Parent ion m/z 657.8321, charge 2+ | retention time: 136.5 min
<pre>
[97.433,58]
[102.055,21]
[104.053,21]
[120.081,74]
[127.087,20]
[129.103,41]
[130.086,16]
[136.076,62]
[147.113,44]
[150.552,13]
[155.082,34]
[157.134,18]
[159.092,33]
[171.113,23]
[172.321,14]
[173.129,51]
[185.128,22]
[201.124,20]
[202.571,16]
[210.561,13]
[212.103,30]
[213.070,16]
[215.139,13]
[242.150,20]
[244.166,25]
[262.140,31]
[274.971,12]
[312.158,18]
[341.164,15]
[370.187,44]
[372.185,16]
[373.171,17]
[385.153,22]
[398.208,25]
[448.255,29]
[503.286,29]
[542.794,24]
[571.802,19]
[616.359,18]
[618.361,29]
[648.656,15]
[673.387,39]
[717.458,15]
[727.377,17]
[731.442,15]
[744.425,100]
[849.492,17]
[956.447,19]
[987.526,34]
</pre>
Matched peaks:
147.113 y1
262.140 y2
503.286 y4
616.359 y5
673.387 y6
744.425 y7
987.526 y9
542.794 y10^2
385.153 b4
129.103 y1-18
130.086 y1-17
372.185 y3-18
373.171 y3-17
213.070 b2-18
212.103 GPG internal
242.150 AGL internal
104.053 imm. M
159.092 imm. W
Likeliest peptide: [Acetyl]-MGPGWAGLLQDK [0.99]
Modified residues: acetylation on the N-terminus
Elemental formula: C59H91N15O17S
Monoisotopic mass: 1313.6438 Da
Mass error: +4.4 ppm
Cleavages seen: 9 of 11
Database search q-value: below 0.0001
Protein's organism: Mus musculus
Neutral mass: 1313.650 Da

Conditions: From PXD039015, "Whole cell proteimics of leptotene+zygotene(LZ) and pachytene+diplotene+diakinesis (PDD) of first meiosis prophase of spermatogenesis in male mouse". This sample is of Mus musculus origin. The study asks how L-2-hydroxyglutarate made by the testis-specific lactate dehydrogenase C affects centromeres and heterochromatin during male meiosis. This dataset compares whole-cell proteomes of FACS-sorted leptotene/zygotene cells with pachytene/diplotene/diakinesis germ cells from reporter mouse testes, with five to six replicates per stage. Digestion protease: trypsin. The fragmentation method was HCD, and the measurements were made on Q Exactive Plus.